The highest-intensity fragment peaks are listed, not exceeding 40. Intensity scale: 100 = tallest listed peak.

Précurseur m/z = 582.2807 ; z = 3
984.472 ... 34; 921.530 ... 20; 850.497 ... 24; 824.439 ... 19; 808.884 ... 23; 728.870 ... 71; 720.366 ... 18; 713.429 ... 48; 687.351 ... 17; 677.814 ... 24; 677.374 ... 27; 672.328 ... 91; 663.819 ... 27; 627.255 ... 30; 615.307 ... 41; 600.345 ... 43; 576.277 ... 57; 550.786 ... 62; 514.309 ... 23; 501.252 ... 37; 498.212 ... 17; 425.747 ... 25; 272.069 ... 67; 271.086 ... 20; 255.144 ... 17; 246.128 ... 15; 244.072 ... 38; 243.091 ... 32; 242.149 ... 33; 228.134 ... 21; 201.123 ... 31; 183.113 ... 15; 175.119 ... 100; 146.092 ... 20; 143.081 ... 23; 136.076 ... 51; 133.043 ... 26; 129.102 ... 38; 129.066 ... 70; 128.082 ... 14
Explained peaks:
175.119 → y1 +R
501.252 → y7²⁺
550.786 → y8²⁺ +V
615.307 → y9²⁺ +E
672.328 → y10²⁺ +N
728.870 → y11²⁺ +L
808.884 → y12²⁺ +C(+57.02)
514.309 → y4-NH3
677.374 → y5-NH3
824.439 → y6-NH3
984.472 → y7-NH3
663.819 → y10-NH3²⁺
271.086 → b2-H2O
272.069 → b2-NH3
498.212 → b4-H2O
627.255 → b5-H2O
576.277 → prec-H2O³⁺
183.113 → internal SL-H2O
201.123 → internal SL
228.134 → internal LN
133.043 → C(cam) immonium
136.076 → Y immonium
Putative peptide: QC(+57.02)LNEVC(+57.02)FYSLRR (0.99)
Elemental formula: C74H117N23O22S2 | Monoisotopic mass: 1743.8185 Da | Mass error: +1.0 ppm | Bond coverage: 7 of 12 | From protein: Microfibrillar-associated protein 2 (MFAP2, P55001) | Protein positions: 116-128 | Organism: Homo sapiens | Measured neutral mass: 1743.820 Da | Order taken from the database: C7-R12

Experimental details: The material is from Homo sapiens. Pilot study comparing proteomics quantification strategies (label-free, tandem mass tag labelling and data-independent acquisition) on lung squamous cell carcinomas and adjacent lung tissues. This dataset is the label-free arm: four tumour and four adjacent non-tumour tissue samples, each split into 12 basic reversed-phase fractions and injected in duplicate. The protease here was trypsin. Fragmentation = HCD.